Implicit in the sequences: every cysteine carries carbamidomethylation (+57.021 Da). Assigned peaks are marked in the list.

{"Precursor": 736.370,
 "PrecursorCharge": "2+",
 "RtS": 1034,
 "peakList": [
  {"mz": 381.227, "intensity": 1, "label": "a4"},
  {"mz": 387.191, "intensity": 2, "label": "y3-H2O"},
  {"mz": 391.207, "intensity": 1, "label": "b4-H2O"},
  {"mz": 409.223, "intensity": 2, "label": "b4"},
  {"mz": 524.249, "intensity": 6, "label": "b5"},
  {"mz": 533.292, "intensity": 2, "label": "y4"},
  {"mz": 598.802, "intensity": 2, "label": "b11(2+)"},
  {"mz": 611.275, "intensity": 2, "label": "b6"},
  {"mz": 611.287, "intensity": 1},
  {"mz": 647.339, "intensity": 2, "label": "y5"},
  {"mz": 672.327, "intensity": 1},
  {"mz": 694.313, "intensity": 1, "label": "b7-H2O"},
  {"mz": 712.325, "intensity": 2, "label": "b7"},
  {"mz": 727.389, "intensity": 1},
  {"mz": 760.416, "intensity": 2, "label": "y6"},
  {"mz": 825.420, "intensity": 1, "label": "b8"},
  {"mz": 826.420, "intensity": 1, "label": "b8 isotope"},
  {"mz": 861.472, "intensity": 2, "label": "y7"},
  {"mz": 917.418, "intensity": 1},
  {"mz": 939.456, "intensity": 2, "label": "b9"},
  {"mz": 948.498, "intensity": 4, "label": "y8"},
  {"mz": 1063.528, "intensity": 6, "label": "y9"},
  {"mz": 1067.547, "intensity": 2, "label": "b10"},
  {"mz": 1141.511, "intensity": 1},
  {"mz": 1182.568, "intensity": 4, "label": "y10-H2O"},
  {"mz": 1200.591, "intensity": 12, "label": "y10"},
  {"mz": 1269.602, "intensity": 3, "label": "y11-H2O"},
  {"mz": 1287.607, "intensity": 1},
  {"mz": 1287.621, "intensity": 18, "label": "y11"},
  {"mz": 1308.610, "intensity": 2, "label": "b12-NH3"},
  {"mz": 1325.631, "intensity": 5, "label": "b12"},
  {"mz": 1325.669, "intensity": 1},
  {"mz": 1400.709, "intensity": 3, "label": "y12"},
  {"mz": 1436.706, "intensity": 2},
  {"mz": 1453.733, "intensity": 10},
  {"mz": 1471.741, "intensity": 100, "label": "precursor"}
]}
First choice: ALSHDSTLNKEQ[Deamidated]K
Estimated confidence: almost certain
Modifications: deamidation on Q12 | Monoisotopic mass: 1470.7314 Da | Intensity explained: 90% | Backbone bonds with an ion: 12 of 12 | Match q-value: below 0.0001 | Residues the ladder does not order: none

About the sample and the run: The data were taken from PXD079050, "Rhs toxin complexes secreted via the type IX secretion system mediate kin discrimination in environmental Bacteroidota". The sample material stems from Chryseobacterium nematophagum. Enzyme: trypsin. Source instrument: timsTOF HT.